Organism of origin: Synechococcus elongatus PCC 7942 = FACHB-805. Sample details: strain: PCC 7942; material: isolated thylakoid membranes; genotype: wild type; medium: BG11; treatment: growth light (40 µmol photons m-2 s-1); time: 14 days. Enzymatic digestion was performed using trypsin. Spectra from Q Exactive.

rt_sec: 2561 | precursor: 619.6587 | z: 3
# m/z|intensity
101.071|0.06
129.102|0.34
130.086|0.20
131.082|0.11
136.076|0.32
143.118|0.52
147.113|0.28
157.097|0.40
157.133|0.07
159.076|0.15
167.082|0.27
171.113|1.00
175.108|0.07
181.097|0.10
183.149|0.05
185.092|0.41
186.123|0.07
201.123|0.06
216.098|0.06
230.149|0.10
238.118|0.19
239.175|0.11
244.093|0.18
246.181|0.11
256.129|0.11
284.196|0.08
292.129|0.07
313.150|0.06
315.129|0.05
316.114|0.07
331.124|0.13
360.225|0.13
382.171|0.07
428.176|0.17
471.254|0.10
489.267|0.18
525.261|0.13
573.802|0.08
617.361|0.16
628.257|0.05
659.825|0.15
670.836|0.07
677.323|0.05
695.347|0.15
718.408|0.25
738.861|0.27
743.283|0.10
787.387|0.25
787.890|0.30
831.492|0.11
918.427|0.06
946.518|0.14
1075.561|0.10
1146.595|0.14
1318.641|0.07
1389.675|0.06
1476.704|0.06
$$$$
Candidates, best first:
1) VAIPSAGDAEDLTKENVK (very strong, 99%)
Modified residues: none
Chemical formula: C79H133N21O30
Calculated monoisotopic mass: 1855.9527 Da
Precursor error: +0.8 ppm
Bonds covered: 15 of 17
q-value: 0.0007
Organism: Synechococcus elongatus
Neutral mass: 1855.954 Da
Cleavage: one end was not made by the enzyme
Order taken from the database: V1-A2, G7-D8
Fragment assignments: 129.102 [y1-H2O], 130.086 [y1-NH3], 131.082 [internal SA-CO], 143.118 [a2], 147.113 [y1], 157.097 [internal PS-CO], 159.076 [internal SA], 167.082 [internal PS-H2O], 171.113 [b2], 185.092 [internal PS], 216.098 [internal SAG], 230.149 [internal TK], 238.118 [internal PSA-H2O], 244.093 [internal EN], 246.181 [y2], 256.129 [internal PSA], 284.196 [b3], 313.150 [internal PSAG], 315.129 [internal AGDA], 316.114 [internal DAE], 331.124 [internal SAGD], 360.225 [y3], 428.176 [internal PSAGD], 471.254 [y4-H2O], 489.267 [y4], 525.261 [y15^3+], 573.802 [y10^2+], 617.361 [y5], 659.825 [y12^2+], 695.347 [y13^2+], 718.408 [y6], 738.861 [y14^2+], 787.387 [y15^2+], 787.890 [y15^2+ isotope], 831.492 [y7], 946.518 [y8], 1075.561 [y9], 1146.595 [y10], 1318.641 [y12], 1389.675 [y13], 1476.704 [y14]